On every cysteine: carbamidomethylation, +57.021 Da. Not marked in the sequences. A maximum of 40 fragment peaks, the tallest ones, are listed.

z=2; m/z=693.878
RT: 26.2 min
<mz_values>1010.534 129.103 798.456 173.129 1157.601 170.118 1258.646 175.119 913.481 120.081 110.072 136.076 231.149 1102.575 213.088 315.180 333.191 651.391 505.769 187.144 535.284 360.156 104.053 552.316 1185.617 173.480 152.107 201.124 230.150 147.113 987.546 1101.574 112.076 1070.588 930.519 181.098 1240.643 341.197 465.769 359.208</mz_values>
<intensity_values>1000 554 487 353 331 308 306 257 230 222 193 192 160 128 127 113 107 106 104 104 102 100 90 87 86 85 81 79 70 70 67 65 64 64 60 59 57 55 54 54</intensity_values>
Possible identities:
- KTFPDFVYK[hydroxyisobutyryl]R: high
Mods: hydroxyisobutyrylation on K9 | Share of listed intensity explained: 56% | Cleavages seen: 8 of 9 | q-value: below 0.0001
Fragment matches:
120.08  imm(F)
136.08  imm(Y)
175.12  y1
213.09  int PD
230.15  b2
359.21  b3-H2O
360.16  int FPD
505.77  y7++
535.28  y3-NH3
552.32  y3
651.39  y4
798.46  y5
913.48  y6
1010.53  y7
1157.60  y8
1240.64  y9-H2O
1258.65  y9

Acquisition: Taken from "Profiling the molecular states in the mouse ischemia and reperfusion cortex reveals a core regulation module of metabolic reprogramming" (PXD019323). Sampled organism(s): Mus musculus. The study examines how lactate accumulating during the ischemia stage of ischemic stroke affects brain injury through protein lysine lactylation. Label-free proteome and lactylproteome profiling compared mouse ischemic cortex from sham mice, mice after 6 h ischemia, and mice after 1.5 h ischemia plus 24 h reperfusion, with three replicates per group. Proteolysis was carried out with trypsin. MS2 spectra: HCD, acquired on Q Exactive Plus.